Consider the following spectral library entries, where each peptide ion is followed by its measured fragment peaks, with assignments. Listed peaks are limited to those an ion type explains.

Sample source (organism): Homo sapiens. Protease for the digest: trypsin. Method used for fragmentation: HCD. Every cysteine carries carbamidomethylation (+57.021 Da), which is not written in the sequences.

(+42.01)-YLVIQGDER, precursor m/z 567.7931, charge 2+
291.1707 <100%> <a2+>
178.0866 <95%> <a1+>
816.4224 <83%> <y7+>
717.3527 <80%> <y6+>
319.1657 <69%> <b2+>
136.0759 <68%> <imm Y>
304.1620 <55%> <y2+>
86.0970 <45%> <imm L/I>
604.2709 <32%> <y5+>
175.1195 <22%> <y1+>
476.2117 <16%> <y4+>
301.1536 <13%> <b2-H2O+>
587.2445 <12%> <y5-NH3+>
418.2353 <11%> <b3+>
929.5064 <11%> <y8+>
Probability correct: 99%

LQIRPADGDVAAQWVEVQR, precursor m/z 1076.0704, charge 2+
794.4526 <100%> <b7+>
1357.6887 <67%> <y12+>
966.5021 <43%> <b9+>
1185.6394 <39%> <y10+>
511.3358 <24%> <b4+>
1640.8049 <22%> <y15+>
175.1193 <22%> <y1+>
1067.5659 <21%> <precursor-NH3++>
242.1503 <19%> <b2+>
402.2463 <15%> <y3+>
1067.0734 <11%> <precursor-H2O++>
286.1517 <7%> <y2-NH3+>
1086.5715 <7%> <y9+>
1335.7023 <7%> <b13+>
1749.8960 <6%> <b16+>
816.4345 <6%> <y6+>
159.0918 <6%> <imm W>
1207.6448 <6%> <b12+>
531.2908 <5%> <y4+>
1136.6039 <4%> <b11+>
1977.0210 <4%> <b18+>
668.3553 <4%> <b13++>
Probability correct: 99%